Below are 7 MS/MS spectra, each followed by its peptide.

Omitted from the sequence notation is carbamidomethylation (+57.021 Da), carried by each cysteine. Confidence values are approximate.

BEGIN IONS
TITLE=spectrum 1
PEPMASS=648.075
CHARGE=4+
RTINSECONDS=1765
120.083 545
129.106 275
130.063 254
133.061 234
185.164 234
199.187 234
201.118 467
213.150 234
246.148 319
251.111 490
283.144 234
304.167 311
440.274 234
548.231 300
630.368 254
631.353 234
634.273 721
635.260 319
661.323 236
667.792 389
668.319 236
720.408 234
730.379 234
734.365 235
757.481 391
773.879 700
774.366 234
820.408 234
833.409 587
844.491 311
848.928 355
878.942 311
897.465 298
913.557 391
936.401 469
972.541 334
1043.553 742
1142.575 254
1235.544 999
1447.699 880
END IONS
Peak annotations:
y2 +ER 304.167
y4 +ED 548.231
y5 +L 661.323
y7 +CD 936.401
y10 +GNK 1235.544
y11²⁺ +V 667.792
y12 +L 1447.699
y13²⁺ +V 773.879
y15²⁺ +PL 878.942
b7 833.409
b9 +PL 1043.553
b10 +V 1142.575
b6-H2O 668.319
imm. F 120.083
Assignment: VKDVDEFPLVLVGNKCDLEDER
Confidence: 90%
Modified residues: only the fixed ones
Observed mass: 2588.271 Da

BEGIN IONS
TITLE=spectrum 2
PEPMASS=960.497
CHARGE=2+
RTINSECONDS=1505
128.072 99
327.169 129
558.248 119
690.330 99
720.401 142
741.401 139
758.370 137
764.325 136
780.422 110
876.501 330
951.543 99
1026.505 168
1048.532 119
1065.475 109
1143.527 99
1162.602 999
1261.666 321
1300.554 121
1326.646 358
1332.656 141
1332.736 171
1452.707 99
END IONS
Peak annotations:
y7 720.401
y9 +VG 876.501
y11 +TA 1048.532
y13 +GG 1162.602
y14 +V 1261.666
y15 +A 1332.736
y17²⁺ +NL 780.422
b7 758.370
b11-H2O 1026.505
Assignment: SICNLAVGGTAVGTGLNSTK
Confidence: 90%
Modified residues: only the fixed ones
From protein: fumarate hydratase (T265_06847, A0A075ACZ8)
Species: Opisthorchis viverrini
Observed mass: 1918.979 Da

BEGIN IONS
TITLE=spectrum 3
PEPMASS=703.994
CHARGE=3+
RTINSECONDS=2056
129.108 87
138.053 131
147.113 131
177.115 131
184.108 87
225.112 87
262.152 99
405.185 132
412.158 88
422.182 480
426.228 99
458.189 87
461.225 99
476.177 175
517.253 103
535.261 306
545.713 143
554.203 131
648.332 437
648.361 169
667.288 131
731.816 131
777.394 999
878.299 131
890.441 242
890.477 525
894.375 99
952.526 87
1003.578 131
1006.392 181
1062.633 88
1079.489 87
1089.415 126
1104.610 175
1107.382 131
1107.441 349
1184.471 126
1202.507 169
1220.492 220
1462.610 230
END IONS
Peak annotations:
y2 +SR 262.152
y3 +C 422.182
y4 +L 535.261
y5 +I 648.361
y6 +E 777.394
y7 +I 890.477
y8 +L 1003.578
y9 +T 1104.610
b5 476.177
b9 878.299
b10 +Q 1006.392
b11 +T 1107.441
b12 +L 1220.492
b14 +IE 1462.610
y4-H2O 517.253
b11-H2O 1089.415
b12-H2O 1202.507
Assignment: AM[Oxidation]EGAGTDEQTLIEILCSR
Confidence: 99%
Modified residues: oxidation on M2
Observed mass: 2108.960 Da

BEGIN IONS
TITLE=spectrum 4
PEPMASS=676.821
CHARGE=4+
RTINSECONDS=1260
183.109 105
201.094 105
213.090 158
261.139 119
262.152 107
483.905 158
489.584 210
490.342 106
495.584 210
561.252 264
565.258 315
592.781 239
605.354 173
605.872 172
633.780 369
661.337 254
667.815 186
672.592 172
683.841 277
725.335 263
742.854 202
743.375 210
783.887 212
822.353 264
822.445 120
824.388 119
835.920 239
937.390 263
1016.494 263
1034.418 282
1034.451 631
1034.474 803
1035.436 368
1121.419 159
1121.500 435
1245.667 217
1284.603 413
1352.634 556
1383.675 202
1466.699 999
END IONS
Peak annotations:
y6 565.258
y9 +GSL 822.353
y10 +D 937.390
y11 +P 1034.451
y12 +S 1121.500
y12²⁺ 561.252
b12 1284.603
b13 +V 1383.675
b14²⁺ +T 742.854
b14³⁺ 495.584
b16²⁺ +VS 835.920
b12-H2O²⁺ 633.780
b13-NH3²⁺ 683.841
b14-H2O 1466.699
b15-NH3²⁺ 783.887
p-NH3⁴⁺ 672.592
p²⁺ 1352.634
internal PD 213.090
Assignment: TTHTGHTGYLNTVTVSPDGSLCGSGGK
Confidence: 90%
Modified residues: only the fixed ones
Observed mass: 2703.255 Da

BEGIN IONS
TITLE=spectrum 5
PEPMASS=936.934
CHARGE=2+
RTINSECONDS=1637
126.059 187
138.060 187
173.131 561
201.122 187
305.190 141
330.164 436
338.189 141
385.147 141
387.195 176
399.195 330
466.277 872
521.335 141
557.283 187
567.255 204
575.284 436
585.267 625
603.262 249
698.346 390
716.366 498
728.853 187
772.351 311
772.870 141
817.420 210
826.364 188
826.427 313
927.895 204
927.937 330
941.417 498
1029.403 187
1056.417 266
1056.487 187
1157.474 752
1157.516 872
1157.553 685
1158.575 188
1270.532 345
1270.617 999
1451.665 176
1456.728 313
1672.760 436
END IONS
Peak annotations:
y3 +YRK 466.277
y7 826.427
y8 +D 941.417
y9 +D 1056.487
y10 +T 1157.516
y11 +I 1270.617
y12 +W 1456.728
y12²⁺ 728.853
y13²⁺ +S 772.351
y14 +E 1672.760
b2 +SL 201.122
b3 +E 330.164
b5 +SW 603.262
b6 +I 716.366
b7 +T 817.420
b4-H2O 399.195
b5-H2O 585.267
b6-H2O 698.346
a2 173.131
a5 575.284
p-H2O²⁺ 927.937
Assignment: SLESWITDDTSGDYRK
Confidence: 99%
Modified residues: none
From protein: Annexin (T265_12643, A0A075AJG1)
Species: Opisthorchis viverrini
Observed mass: 1871.853 Da

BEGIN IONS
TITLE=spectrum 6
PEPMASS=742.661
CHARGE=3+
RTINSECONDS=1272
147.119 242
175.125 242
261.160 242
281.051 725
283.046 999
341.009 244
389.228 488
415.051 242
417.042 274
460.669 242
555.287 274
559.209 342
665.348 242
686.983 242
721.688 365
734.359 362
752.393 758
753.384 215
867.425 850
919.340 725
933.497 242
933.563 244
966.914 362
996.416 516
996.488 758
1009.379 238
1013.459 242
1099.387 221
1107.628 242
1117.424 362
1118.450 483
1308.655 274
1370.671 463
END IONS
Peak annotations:
y1 +K 147.119
y2 +N 261.160
y3 +Q 389.228
y5 +YI 665.348
y6 +S 752.393
y7 +D 867.425
y8 +E 996.488
y9²⁺ +I 555.287
b7 919.340
b9 +PT 1117.424
b9²⁺ 559.209
y6-H2O 734.359
b9-H2O 1099.387
y6 isotope 753.384
Assignment: M[Oxidation]FQEDHDPTIEDSYIQNK
Confidence: 90%
Modified residues: oxidation on M1
From protein: Ras family protein (T265_14106, A0A075AD85)
Species: Opisthorchis viverrini
Observed mass: 2224.961 Da

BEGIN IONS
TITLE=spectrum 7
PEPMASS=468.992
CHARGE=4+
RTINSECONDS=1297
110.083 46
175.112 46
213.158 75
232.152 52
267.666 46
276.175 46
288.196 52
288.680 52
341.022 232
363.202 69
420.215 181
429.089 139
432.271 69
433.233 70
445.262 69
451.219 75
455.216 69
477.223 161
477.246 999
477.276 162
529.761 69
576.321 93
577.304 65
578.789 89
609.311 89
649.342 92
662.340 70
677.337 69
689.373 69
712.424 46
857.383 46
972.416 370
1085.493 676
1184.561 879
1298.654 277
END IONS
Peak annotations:
y1 +R 175.112
y2 +T 276.175
y3 +S 363.202
y4 +G 420.215
y5 +G 477.246
y6 +V 576.321
y7 +L 689.373
y11²⁺ 577.304
b7 857.383
b8 +D 972.416
b9 +I 1085.493
b10 +V 1184.561
b11²⁺ +L 649.342
b11³⁺ 433.233
internal IV 213.158
Assignment: M[Oxidation]DKSEIHDIVLVGGSTR
Confidence: 98%
Modified residues: oxidation on M1
Observed mass: 1871.939 Da

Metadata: The sample was obtained from Opisthorchis viverrini. enzyme=trypsin. Instrument = TripleTOF 6600.